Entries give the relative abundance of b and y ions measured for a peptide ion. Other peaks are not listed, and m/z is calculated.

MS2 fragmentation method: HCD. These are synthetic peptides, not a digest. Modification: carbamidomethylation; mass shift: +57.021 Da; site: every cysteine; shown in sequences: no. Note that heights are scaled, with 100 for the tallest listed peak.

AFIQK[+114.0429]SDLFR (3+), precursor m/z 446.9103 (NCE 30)
- (175.119 19%) y1
- (219.113 53%) b2
- (322.187 30%) y2
- (332.197 8%) b3
- (435.271 51%) y3
- (440.238 12%) y6++
- (504.267 17%) y7++
- (550.298 42%) y4
- (560.809 24%) y8++
- (634.343 3%) y9++
- (637.330 100%) y5
- (879.468 66%) y6
- (904.452 3%) b7
- (1007.527 20%) y7

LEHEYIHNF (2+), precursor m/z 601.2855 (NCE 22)
- (166.086 2%) y1
- (243.134 7%) b2
- (280.129 20%) y2
- (380.193 12%) b3
- (417.188 13%) y3
- (461.725 17%) b7++
- (480.222 100%) y7++
- (509.235 8%) b4
- (518.746 48%) b8++
- (530.272 3%) y4
- (544.743 14%) y8++
- (672.299 6%) b5
- (693.336 12%) y5
- (785.383 14%) b6
- (822.378 16%) y6
- (922.442 24%) b7
- (959.437 15%) y7

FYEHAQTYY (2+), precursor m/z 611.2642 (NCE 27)
- (182.081 94%) y1
- (311.139 6%) b2
- (345.145 38%) y2
- (388.672 6%) b6++
- (439.196 14%) b7++
- (446.192 3%) y3
- (520.727 2%) b8++
- (577.241 11%) b4
- (648.278 24%) b5
- (776.336 44%) b6
- (877.384 100%) b7
- (911.389 6%) y7
- (1040.447 40%) b8
- (1074.453 4%) y8

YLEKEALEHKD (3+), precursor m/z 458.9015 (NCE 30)
- (134.045 5%) y1
- (200.103 7%) y3++
- (262.140 40%) y2
- (264.624 3%) y4++
- (277.155 25%) b2
- (321.166 7%) y5++
- (332.171 3%) b5++
- (356.685 6%) y6++
- (367.690 4%) b6++
- (399.199 49%) y3
- (406.197 5%) b3
- (485.254 52%) y8++
- (528.241 32%) y4
- (534.292 2%) b4
- (549.775 91%) y9++
- (557.282 3%) b9++
- (606.317 100%) y10++
- (621.330 4%) b10++
- (641.325 20%) y5
- (663.335 6%) b5
- (712.362 28%) y6
- (734.372 15%) b6
- (841.405 29%) y7
- (847.456 3%) b7
- (969.500 10%) y8

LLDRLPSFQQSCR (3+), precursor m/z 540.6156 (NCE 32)
- (175.119 11%) y1
- (227.175 10%) b2
- (275.624 1%) y4++
- (335.150 7%) y2
- (339.653 3%) y5++
- (342.202 2%) b3
- (354.724 2%) b6++
- (398.240 2%) b7++
- (413.187 2%) y6++
- (422.182 38%) y3
- (471.774 1%) b8++
- (498.303 14%) b4
- (505.230 6%) y8++
- (535.803 1%) b9++
- (550.240 58%) y4
- (561.772 1%) y9++
- (611.388 16%) b5
- (639.822 18%) y10++
- (678.299 33%) y5
- (697.336 100%) y11++
- (753.878 55%) y12++
- (795.472 29%) b7
- (825.367 9%) y6
- (912.399 6%) y7
- (942.541 16%) b8
- (1009.452 5%) y8
- (1070.599 5%) b9
- (1122.536 2%) y9

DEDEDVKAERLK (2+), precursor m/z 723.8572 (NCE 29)
- (147.113 16%) y1
- (245.077 38%) b2
- (260.197 7%) y2
- (360.104 59%) b3
- (372.740 7%) y6++
- (416.298 22%) y3
- (422.274 17%) y7++
- (479.788 13%) y8++
- (489.146 21%) b4
- (544.309 77%) y9++
- (545.341 24%) y4
- (594.262 24%) b10++
- (601.822 88%) y10++
- (604.173 70%) b5
- (616.378 78%) y5
- (650.804 25%) b11++
- (666.344 85%) y11++
- (703.242 25%) b6
- (744.473 100%) y6
- (843.541 67%) y7
- (902.374 6%) b8
- (958.568 31%) y8
- (1031.416 11%) b9
- (1087.611 12%) y9
- (1187.517 8%) b10
- (1202.638 13%) y10

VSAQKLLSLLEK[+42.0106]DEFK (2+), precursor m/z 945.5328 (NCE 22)
- (294.181 29%) y2
- (386.203 30%) b4
- (423.224 18%) y3
- (538.251 10%) y4
- (627.382 68%) b6
- (708.356 18%) y5
- (740.466 76%) b7
- (752.935 17%) y12++
- (827.499 19%) b8
- (837.399 42%) y6
- (852.483 19%) y14++
- (940.583 39%) b9
- (950.483 66%) y7
- (1053.667 17%) b10
- (1063.567 18%) y8
- (1150.599 100%) y9
- (1182.709 11%) b11
- (1263.683 75%) y10
- (1376.767 52%) y11
- (1596.884 13%) b14

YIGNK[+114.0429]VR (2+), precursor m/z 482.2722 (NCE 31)
- (175.119 5%) y1
- (274.187 3%) y2
- (277.155 5%) b2
- (315.688 2%) y4++
- (344.198 1%) y5++
- (400.741 3%) y6++
- (516.325 3%) y3
- (630.368 6%) y4
- (687.390 100%) y5
- (800.474 11%) y6

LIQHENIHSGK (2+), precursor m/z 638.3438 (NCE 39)
- (147.113 21%) y1
- (204.134 31%) y2
- (227.175 25%) b2
- (291.166 100%) y3
- (428.225 71%) y4
- (461.230 25%) y8++
- (541.309 20%) y5
- (621.336 16%) b5
- (655.352 35%) y6
- (735.378 34%) b6
- (784.395 47%) y7
- (848.462 16%) b7
- (921.454 60%) y8
- (1049.512 12%) y9

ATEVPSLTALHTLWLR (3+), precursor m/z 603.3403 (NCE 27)
- (173.092 9%) b2
- (175.119 3%) y1
- (302.135 13%) b3
- (401.203 4%) b4
- (555.825 3%) y9++
- (585.288 4%) b6
- (612.367 3%) y10++
- (655.883 4%) y11++
- (704.409 100%) y12++
- (753.943 10%) y13++
- (818.464 6%) y14++
- (825.473 6%) y6
- (938.557 2%) y7
- (1009.594 3%) y8
- (1110.642 4%) y9

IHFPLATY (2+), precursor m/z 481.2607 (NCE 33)
- (182.081 100%) y1
- (251.150 58%) b2
- (283.129 42%) y2
- (340.200 2%) b6++
- (398.219 95%) b3
- (495.271 6%) b4
- (608.355 16%) b5
- (679.393 31%) b6
- (780.440 5%) b7

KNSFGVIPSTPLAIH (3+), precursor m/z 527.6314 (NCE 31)
- (156.077 29%) y1
- (243.145 3%) b2
- (269.161 10%) y2
- (275.671 19%) y5++
- (326.195 3%) y6++
- (330.177 2%) b3
- (340.198 10%) y3
- (418.237 52%) y8++
- (453.282 5%) y4
- (474.779 2%) y9++
- (477.246 3%) b4
- (534.267 13%) b5
- (550.335 45%) y5
- (633.336 100%) b6
- (651.382 11%) y6
- (738.414 13%) y7
- (746.420 44%) b7
- (835.467 44%) y8
- (930.504 1%) b9
- (1031.552 1%) b10

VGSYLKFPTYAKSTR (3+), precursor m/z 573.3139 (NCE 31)
- (157.097 49%) b2
- (175.119 10%) y1
- (244.129 26%) b3
- (246.150 13%) y4++
- (276.167 11%) y2
- (281.669 20%) y5++
- (363.199 92%) y3
- (407.193 7%) b4
- (413.725 3%) y7++
- (446.750 2%) b8++
- (462.251 68%) y8++
- (491.294 64%) y4
- (497.274 3%) b9++
- (520.277 10%) b5
- (535.785 82%) y9++
- (562.331 83%) y5
- (578.805 1%) b10++
- (599.833 76%) y10++
- (648.372 7%) b6
- (656.375 53%) y11++
- (678.372 6%) b12++
- (725.394 47%) y6
- (737.906 23%) y12++
- (772.411 5%) b14++
- (781.422 38%) y13++
- (795.440 22%) b7
- (809.933 100%) y14++
- (826.442 21%) y7
- (923.495 95%) y8
- (993.540 11%) b9
- (1070.563 41%) y9
- (1156.604 3%) b10
- (1198.658 9%) y10
- (1227.641 2%) b11
- (1311.742 1%) y11

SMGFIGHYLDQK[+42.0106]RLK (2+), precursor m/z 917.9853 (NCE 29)
- (147.113 10%) y1
- (219.080 7%) b2
- (276.101 17%) b3
- (423.170 33%) b4
- (621.851 50%) y9++
- (650.362 61%) y10++
- (706.904 52%) y11++
- (714.462 74%) y5
- (730.334 33%) b7
- (780.438 12%) y12++
- (788.390 38%) b13++
- (808.949 60%) y13++
- (829.489 12%) y6
- (844.932 17%) b14++
- (893.397 12%) b8
- (942.573 41%) y7
- (1006.482 11%) b9
- (1105.636 63%) y8
- (1121.508 44%) b10
- (1242.695 36%) y9
- (1299.717 100%) y10
- (1412.801 13%) y11